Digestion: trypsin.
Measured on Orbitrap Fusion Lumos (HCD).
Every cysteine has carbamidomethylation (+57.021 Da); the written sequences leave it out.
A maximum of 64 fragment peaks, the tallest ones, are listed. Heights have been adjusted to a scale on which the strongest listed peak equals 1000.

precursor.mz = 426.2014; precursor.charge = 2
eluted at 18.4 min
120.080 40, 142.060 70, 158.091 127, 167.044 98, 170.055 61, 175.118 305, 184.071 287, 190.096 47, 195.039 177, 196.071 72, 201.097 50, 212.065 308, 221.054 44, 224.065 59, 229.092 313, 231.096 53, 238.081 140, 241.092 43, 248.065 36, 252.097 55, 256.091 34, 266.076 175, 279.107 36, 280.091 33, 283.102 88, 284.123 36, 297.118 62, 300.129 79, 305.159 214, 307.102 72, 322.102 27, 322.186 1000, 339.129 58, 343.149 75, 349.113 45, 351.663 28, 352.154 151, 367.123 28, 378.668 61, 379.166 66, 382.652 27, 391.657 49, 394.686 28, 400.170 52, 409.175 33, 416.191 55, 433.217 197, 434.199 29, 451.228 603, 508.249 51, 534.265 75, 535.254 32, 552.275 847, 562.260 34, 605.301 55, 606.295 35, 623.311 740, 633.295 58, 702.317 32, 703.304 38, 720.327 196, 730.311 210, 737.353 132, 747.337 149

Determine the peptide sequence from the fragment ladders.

With m/z 426.2014 and charge 2+, the precursor has a neutral mass of 850.388 Da.

y series from the C-terminal end, starting value H2O + H+ (19.018):
y1 175.118: +156.100 = R
y2 322.186: +147.068 = F
y3 451.228: +129.042 = E
y4 552.275: +101.047 = T
y5 623.311: +71.036 = A
y6 737.353: +114.042 = N
Beyond the last y ion, up to the whole peptide (MH+): 114.04 = N

Here is the b series, read from the N-terminus and starting from a proton (1.007):
b2 229.092: +228.085 = tentatively M + P, or N + N, order unknown
b3 300.129: +71.037 = A

We match the spectrum to NNATEFR, calculated mass 850.393 Da.

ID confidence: 99%
Interpreted peaks:
120.080,imm. F
158.091,y1-NH3+
175.118,y1+
201.097,a2+
212.065,b2-NH3+
229.092,b2+
231.096,internal TE
283.102,b3-NH3+
300.129,b3+
305.159,y2-NH3+
322.186,y2+
433.217,y3-H2O+
434.199,y3-NH3+
451.228,y3+
534.265,y4-H2O+
552.275,y4+
605.301,y5-H2O+
623.311,y5+
720.327,y6-NH3+
737.353,y6+